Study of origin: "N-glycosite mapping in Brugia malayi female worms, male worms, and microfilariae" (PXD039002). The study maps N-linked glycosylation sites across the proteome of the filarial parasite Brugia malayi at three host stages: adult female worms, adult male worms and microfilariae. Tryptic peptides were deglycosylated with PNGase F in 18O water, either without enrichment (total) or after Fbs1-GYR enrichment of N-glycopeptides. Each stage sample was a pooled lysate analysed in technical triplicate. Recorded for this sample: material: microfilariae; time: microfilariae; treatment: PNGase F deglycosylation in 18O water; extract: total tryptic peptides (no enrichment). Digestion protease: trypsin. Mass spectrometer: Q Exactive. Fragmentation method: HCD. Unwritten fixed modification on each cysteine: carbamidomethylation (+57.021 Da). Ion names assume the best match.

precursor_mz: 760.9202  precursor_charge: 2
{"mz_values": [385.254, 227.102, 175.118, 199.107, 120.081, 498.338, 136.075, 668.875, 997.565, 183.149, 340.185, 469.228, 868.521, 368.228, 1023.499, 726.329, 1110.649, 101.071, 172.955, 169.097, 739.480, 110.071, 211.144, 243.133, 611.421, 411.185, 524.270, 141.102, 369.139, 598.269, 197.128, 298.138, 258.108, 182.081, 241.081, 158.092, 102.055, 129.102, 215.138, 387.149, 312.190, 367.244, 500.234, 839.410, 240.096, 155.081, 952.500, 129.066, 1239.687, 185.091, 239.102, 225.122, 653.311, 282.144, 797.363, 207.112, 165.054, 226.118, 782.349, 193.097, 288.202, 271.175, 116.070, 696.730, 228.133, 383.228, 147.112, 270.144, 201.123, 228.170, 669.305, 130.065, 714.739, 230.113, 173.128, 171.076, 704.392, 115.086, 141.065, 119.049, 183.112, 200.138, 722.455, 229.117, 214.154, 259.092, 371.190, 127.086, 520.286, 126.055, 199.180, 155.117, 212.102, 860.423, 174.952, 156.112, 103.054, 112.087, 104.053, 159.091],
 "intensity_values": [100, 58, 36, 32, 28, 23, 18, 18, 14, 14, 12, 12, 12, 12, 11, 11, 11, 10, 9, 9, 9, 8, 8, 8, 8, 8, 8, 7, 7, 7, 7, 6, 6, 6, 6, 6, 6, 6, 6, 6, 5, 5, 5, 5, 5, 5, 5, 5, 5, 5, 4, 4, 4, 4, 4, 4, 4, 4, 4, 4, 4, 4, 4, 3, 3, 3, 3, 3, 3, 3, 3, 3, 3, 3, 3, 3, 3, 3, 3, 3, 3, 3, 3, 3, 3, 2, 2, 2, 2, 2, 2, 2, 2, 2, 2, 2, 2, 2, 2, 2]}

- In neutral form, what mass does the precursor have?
  1519.826 Da = 2 × (m/z − 1.00728).

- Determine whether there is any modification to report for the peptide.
  Yes. Modification list: acetylation on the N-terminus.

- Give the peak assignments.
  175.118 -> y1+ | 288.202 -> y2+ | 385.254 -> y3+ | 498.338 -> y4+ | 611.421 -> y5+ | 739.480 -> y6+ | 868.521 -> y7+ | 997.565 -> y8+ | 1110.649 -> y9+ | 1239.687 -> y10+ | 668.875 -> y11++ | 704.392 -> y12++ | 185.091 -> b2+ | 282.144 -> b3+ | 411.185 -> b4+ | 524.270 -> b5+ | 653.311 -> b6+ | 782.349 -> b7+ | 1023.499 -> b9+ | 158.092 -> y1-NH3+ | 271.175 -> y2-NH3+ | 367.244 -> y3-H2O+ | 368.228 -> y3-NH3+ | 722.455 -> y6-NH3+ | 298.138 -> int APE | 340.185 -> int PEI | 369.139 -> int EEQ-H2O | 371.190 -> int EQL | 387.149 -> int EEQ | 469.228 -> int PEIE | 500.234 -> int IEEQ | 598.269 -> int PEIEE | 726.329 -> int PEIEEQ | 101.071 -> Q immonium | 102.055 -> E immonium | 112.087 -> R-NH3 immonium

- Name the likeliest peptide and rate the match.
    [Acetyl]-AAPEIEEQLIPLR (very high)

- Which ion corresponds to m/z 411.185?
  Ion b4+ is the peak at m/z 411.185: the first 4 residues (AAPE), charge 1+.

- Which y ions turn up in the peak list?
  y1, y2, y3, y4, y5, y6, y7, y8, y9, y10, y11 and y12.

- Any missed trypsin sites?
  Zero.

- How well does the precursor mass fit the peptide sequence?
  The calculated m/z equals 760.9196; accordingly, the error equals +0.8 ppm.